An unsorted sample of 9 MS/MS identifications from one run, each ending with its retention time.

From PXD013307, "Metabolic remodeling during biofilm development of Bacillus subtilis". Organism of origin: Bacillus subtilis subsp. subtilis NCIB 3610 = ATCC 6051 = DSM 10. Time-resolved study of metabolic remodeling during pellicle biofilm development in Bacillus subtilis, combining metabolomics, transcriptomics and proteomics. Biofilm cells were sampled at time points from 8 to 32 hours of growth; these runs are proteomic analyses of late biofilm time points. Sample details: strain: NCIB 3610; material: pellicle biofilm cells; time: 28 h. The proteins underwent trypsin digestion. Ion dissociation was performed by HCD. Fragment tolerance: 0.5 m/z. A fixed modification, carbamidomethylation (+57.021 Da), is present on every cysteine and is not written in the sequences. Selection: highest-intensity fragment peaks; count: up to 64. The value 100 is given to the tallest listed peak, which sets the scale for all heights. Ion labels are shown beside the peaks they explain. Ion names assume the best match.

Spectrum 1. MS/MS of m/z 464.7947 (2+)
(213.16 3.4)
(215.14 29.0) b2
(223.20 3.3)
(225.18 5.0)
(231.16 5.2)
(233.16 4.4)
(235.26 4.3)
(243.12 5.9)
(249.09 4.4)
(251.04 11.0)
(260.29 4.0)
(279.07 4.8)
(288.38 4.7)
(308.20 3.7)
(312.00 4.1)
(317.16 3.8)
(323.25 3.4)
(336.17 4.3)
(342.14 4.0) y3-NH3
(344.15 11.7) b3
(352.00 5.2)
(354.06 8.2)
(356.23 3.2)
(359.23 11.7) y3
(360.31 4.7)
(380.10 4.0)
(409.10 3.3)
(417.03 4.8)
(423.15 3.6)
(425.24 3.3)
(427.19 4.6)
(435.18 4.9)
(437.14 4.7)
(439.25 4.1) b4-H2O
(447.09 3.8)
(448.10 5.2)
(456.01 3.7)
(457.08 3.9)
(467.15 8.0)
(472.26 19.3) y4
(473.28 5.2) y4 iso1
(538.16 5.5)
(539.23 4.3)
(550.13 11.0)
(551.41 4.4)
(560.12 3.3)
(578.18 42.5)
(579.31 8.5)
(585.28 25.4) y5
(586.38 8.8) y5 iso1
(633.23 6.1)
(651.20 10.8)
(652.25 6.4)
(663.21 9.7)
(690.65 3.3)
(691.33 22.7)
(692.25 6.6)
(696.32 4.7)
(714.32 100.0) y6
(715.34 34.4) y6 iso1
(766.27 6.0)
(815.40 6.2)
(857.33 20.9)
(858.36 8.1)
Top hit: TIELIALR
Assignment confidence: very strong, 99%
RT: 45.5 min

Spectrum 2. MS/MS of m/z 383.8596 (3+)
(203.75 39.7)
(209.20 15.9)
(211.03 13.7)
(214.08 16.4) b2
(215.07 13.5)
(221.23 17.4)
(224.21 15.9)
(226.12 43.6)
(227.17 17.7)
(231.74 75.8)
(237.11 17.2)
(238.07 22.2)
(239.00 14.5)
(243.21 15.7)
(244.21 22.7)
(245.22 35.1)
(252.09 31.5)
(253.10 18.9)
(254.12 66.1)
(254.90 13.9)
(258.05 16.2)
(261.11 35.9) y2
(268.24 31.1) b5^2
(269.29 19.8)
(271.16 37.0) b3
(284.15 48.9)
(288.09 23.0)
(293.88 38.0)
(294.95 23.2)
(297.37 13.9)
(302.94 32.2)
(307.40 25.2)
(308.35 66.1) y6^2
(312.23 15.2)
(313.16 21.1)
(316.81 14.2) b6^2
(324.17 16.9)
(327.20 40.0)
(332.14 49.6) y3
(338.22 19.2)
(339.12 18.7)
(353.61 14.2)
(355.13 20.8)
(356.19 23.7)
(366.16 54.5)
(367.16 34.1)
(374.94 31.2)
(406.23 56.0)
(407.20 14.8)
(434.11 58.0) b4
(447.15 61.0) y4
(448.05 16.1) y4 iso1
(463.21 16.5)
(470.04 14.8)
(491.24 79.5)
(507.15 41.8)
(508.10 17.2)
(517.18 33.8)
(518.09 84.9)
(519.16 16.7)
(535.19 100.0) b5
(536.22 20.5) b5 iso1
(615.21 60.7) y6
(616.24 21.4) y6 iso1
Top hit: GRGYTPADANK
Assignment confidence: very strong, 99%
RT: 16.4 min

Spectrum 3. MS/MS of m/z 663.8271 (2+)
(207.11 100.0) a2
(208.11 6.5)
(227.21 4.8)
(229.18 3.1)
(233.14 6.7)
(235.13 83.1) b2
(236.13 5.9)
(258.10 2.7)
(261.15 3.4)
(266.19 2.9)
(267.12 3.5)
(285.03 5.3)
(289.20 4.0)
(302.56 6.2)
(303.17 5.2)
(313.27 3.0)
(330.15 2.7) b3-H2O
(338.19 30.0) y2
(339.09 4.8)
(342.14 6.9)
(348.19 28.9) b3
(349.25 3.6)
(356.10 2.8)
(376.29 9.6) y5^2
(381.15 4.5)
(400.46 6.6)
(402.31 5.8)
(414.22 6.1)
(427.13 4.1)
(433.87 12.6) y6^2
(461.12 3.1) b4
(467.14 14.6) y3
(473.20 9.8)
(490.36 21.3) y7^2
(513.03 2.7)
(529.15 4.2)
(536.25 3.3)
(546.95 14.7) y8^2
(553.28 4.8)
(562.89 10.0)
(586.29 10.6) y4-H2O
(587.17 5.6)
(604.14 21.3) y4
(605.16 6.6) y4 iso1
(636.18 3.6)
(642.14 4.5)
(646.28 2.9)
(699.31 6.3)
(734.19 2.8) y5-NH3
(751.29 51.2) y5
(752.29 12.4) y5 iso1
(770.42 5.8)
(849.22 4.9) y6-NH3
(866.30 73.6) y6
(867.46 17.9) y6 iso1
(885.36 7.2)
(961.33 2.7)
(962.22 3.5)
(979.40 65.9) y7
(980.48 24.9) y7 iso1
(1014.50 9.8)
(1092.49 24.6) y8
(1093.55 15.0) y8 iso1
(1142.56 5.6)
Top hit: SFIIDFHEYR
Assignment confidence: very strong, 99%
RT: 43.3 min

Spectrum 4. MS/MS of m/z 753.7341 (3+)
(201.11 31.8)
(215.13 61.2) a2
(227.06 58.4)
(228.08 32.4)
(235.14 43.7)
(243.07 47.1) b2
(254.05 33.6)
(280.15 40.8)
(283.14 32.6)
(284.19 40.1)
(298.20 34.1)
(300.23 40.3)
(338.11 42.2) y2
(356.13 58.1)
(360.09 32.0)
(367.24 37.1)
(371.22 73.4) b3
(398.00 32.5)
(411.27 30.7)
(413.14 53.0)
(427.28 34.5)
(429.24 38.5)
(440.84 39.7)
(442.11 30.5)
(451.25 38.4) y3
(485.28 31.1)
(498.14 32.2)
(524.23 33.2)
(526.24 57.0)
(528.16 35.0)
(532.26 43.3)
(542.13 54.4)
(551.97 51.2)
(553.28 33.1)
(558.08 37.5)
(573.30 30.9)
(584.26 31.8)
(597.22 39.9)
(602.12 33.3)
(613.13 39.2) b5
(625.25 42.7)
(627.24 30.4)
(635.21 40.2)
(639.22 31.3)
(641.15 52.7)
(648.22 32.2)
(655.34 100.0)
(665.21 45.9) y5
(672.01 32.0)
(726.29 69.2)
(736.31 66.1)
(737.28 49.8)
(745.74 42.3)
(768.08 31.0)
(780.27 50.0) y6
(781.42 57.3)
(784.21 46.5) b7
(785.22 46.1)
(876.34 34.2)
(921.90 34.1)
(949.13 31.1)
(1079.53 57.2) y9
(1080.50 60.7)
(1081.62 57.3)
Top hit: IEQIEGNPVTVGEIDITLYR
Assignment confidence: very strong, 99%
RT: 53.9 min

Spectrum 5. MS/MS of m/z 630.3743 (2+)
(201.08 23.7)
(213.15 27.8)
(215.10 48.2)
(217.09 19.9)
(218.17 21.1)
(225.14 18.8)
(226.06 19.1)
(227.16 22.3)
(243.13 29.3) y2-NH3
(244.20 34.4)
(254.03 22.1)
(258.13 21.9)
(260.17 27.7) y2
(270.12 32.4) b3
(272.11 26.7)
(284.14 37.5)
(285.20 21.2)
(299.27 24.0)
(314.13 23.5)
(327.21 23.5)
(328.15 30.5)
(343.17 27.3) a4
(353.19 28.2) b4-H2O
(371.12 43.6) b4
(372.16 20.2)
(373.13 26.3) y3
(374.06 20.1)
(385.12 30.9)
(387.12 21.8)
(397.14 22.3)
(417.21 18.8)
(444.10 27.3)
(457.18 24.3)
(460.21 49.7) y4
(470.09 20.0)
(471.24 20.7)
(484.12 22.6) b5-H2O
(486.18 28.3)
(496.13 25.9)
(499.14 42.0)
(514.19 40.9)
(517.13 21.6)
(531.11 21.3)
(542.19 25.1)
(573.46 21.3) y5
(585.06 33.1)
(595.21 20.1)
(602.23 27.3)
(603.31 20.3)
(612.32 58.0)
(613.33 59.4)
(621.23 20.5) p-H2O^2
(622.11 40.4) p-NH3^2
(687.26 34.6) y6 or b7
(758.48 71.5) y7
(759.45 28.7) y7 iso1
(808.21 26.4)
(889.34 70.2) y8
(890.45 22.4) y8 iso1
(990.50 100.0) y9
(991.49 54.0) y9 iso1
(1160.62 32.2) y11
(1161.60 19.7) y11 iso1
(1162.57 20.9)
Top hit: VGITMANLSILK
Assignment confidence: very strong, 99%
RT: 52.6 min

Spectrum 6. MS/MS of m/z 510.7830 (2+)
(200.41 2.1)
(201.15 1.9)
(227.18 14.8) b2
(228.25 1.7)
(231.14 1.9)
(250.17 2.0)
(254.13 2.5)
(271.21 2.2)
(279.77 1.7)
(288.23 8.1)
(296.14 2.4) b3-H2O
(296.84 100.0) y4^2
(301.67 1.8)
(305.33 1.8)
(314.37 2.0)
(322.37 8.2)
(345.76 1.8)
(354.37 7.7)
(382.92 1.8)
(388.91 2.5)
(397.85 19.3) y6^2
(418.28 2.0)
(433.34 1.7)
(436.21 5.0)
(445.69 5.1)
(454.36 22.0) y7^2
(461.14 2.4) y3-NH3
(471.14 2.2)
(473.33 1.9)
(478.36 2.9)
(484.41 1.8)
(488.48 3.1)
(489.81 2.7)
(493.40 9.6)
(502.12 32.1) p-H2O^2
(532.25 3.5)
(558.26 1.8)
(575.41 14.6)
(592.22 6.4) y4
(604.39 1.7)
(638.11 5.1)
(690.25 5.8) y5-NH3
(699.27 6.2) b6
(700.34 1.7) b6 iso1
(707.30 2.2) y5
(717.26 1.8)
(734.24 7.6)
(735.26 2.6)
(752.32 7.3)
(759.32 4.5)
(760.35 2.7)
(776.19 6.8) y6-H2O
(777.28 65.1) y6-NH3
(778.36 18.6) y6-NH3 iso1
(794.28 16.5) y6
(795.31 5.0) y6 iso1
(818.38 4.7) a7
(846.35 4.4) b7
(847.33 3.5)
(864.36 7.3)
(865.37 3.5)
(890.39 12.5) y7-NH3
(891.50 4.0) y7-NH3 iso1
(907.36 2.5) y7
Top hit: LISDNRFR
Assignment confidence: very strong, 99%
RT: 22.7 min

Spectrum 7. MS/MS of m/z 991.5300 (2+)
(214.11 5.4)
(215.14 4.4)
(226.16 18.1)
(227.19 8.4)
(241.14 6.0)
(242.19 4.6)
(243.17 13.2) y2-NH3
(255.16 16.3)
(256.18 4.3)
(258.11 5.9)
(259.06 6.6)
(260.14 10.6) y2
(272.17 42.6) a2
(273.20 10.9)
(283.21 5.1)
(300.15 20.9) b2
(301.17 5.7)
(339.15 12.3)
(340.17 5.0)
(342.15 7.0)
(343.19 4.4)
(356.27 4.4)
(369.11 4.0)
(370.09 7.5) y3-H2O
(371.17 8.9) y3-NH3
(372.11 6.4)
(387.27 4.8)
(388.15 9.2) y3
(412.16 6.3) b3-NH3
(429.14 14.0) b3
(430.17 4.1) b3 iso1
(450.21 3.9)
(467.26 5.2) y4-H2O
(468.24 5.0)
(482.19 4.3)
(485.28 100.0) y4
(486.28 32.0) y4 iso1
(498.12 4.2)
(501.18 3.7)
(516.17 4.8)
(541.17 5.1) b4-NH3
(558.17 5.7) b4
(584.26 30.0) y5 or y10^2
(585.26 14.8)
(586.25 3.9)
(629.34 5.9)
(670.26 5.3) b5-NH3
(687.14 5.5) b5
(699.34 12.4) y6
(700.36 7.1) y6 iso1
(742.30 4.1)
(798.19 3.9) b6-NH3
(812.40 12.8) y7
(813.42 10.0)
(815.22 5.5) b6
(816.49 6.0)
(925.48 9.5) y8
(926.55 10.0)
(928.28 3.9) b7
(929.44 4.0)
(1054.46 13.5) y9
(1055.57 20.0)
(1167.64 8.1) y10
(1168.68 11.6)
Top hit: WLEEEQIEILDVPQLK
Assignment confidence: very strong, 99%
RT: 58.2 min

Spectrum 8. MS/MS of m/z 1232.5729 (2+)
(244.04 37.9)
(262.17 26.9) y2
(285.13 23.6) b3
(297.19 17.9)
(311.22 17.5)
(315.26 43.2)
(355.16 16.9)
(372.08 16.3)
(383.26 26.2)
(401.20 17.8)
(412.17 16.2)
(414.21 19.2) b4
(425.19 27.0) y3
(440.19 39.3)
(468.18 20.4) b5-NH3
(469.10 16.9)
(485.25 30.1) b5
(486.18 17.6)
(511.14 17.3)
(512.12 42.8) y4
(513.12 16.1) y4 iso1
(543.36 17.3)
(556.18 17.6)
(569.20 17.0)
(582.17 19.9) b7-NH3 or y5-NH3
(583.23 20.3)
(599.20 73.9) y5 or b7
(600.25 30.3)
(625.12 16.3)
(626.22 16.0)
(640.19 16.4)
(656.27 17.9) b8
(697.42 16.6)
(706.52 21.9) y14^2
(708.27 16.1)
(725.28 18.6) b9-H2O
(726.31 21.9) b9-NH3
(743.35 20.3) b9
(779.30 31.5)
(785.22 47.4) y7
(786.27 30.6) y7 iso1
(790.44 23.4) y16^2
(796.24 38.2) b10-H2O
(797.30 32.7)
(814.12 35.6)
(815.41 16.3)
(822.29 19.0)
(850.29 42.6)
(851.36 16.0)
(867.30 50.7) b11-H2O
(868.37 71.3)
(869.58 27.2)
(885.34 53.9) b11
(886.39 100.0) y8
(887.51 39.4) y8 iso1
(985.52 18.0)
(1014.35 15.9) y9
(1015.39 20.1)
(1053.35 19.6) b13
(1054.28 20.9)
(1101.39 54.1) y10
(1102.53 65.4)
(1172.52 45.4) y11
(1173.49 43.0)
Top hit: GLNEAGGGSAAPAPAAASQTGESSYSR
Assignment confidence: very strong, 99%
RT: 26.2 min

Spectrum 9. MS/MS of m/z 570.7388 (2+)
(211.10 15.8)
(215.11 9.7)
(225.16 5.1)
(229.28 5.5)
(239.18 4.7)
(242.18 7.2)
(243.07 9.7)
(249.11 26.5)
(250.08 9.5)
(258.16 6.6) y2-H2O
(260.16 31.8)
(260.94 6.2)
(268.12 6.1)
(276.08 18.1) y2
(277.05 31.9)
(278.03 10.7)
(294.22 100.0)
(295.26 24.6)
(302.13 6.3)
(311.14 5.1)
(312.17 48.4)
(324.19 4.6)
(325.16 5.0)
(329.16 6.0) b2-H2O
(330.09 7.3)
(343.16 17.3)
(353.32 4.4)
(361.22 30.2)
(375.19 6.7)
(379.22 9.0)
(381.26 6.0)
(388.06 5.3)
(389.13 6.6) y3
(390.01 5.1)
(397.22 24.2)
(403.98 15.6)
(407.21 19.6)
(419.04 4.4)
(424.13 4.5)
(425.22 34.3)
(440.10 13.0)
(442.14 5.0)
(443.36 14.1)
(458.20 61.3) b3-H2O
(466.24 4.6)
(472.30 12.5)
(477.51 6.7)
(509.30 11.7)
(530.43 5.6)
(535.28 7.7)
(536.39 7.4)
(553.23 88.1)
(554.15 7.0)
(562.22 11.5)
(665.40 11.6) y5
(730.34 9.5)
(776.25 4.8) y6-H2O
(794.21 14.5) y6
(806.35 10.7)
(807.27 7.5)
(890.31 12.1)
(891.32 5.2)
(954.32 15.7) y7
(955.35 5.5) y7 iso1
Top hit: WCEEM(ox)LEK
Assignment confidence: very strong, 99%
RT: 26.0 min